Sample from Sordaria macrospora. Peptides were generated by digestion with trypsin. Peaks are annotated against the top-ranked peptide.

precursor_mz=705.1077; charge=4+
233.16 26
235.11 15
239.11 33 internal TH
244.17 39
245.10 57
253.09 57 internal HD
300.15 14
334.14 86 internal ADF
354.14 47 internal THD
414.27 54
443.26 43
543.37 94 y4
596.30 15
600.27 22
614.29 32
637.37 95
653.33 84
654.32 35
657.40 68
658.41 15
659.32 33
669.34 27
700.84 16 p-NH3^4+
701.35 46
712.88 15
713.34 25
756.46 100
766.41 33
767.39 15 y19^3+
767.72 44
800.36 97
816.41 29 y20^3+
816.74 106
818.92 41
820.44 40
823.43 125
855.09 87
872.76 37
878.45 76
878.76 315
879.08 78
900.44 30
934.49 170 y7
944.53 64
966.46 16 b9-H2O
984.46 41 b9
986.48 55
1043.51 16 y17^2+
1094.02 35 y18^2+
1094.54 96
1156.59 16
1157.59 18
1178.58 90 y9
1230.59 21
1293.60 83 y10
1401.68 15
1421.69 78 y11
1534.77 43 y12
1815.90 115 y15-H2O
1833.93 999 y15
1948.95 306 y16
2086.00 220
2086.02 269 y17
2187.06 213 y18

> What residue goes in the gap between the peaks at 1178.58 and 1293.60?
Gap: 115.02 | Match: aspartate (D) | Residue mass: 115.03

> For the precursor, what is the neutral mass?
2816.402 Da, calculated as (m/z − 1.00728) × 4.

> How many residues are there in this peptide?
Peptide length = 24 residues.

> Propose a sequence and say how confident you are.
- AIADFLTHDPTTLKDEDFEDIVRR - secure
Further peaks fit a co-eluting peptide: LADGNEIPM[Oxidation]LGYGLGTANYK (3+), giving b3 at 300.15; y5 at 596.30; y7 at 766.41; y8 at 823.43; y11 at 1156.59